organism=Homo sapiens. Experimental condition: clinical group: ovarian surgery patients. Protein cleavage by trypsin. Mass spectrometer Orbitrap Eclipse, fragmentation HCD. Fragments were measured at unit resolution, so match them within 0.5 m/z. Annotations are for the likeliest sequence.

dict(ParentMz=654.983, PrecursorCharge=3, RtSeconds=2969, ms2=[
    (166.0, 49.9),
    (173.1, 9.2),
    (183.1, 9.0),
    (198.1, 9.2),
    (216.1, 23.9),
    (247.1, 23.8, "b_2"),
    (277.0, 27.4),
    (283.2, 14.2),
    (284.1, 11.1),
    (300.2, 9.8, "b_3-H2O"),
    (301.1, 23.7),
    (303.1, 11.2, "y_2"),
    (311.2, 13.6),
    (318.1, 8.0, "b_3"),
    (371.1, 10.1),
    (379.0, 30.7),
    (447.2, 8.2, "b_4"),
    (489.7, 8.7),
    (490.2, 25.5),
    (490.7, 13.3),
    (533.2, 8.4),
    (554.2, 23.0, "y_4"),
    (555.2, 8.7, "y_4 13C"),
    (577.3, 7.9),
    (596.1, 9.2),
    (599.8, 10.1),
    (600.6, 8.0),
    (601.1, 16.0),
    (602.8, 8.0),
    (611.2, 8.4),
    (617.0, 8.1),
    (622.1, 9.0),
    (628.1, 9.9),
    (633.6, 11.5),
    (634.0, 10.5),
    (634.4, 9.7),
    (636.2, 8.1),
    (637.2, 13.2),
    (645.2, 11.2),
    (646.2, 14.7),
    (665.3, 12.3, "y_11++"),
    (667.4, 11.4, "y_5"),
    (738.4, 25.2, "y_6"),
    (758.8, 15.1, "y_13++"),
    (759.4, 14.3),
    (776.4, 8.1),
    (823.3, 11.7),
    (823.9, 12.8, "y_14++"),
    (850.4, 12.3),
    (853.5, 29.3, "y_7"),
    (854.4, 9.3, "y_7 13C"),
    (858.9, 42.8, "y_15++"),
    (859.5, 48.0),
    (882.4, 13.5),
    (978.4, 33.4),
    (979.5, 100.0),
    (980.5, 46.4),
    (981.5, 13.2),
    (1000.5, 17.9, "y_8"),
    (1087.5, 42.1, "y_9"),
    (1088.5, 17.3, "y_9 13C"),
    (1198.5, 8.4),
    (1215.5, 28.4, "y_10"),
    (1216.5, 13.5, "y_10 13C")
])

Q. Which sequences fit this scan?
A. VM[Oxidation]AESTIQSFDAINHQR, secure

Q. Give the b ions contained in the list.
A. b2, b3 and b4.

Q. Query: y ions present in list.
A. y2, y4, y5, y6, y7, y8, y9, y10, y11, y13, y14 and y15.